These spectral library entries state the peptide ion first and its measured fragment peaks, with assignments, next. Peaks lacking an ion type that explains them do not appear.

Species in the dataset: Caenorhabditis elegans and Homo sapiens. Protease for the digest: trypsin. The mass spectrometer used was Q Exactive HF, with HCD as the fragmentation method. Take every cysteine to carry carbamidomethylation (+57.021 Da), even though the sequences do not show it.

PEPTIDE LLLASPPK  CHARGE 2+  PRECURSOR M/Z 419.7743
m/z: 70.066 intensity: 10 annotation: immonium P, m/z: 84.082 intensity: 5 annotation: immonium K-NH3, m/z: 86.097 intensity: 100 annotation: immonium L/I, m/z: 129.103 intensity: 10 annotation: y1-H2O, m/z: 130.087 intensity: 7 annotation: y1-NH3
m/z: 147.113 intensity: 12 annotation: y1, m/z: 199.181 intensity: 51 annotation: a2, m/z: 227.176 intensity: 19 annotation: b2, m/z: 244.166 intensity: 11 annotation: y2, m/z: 341.218 intensity: 47 annotation: y3
m/z: 428.250 intensity: 10 annotation: y4, m/z: 499.285 intensity: 7 annotation: y5, m/z: 612.373 intensity: 23 annotation: y6
Chance of being right: 99%

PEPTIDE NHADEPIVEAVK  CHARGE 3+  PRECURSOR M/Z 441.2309
m/z: 102.056 intensity: 24 annotation: immonium E, m/z: 110.072 intensity: 85 annotation: immonium H, m/z: 129.103 intensity: 48 annotation: y1-H2O, m/z: 130.087 intensity: 29 annotation: y1-NH3, m/z: 147.113 intensity: 69 annotation: y1
m/z: 201.087 intensity: 15 annotation: internal EA, m/z: 201.124 intensity: 18 annotation: internal VE-CO, m/z: 229.118 intensity: 39 annotation: internal VE, m/z: 235.083 intensity: 10 annotation: b2-NH3, m/z: 246.181 intensity: 23 annotation: y2
m/z: 252.109 intensity: 49 annotation: b2, m/z: 300.156 intensity: 49 annotation: internal VEA, m/z: 317.217 intensity: 20 annotation: y3, m/z: 323.147 intensity: 13 annotation: b3, m/z: 421.146 intensity: 14 annotation: b4-NH3
m/z: 438.172 intensity: 33 annotation: b4, m/z: 446.262 intensity: 21 annotation: y4, m/z: 545.330 intensity: 66 annotation: y5, m/z: 549.206 intensity: 14 annotation: b5-H2O, m/z: 550.191 intensity: 12 annotation: b5-NH3
m/z: 567.216 intensity: 100 annotation: b5, m/z: 658.411 intensity: 10 annotation: y6, m/z: 664.266 intensity: 10 annotation: b6
Chance of being right: 99%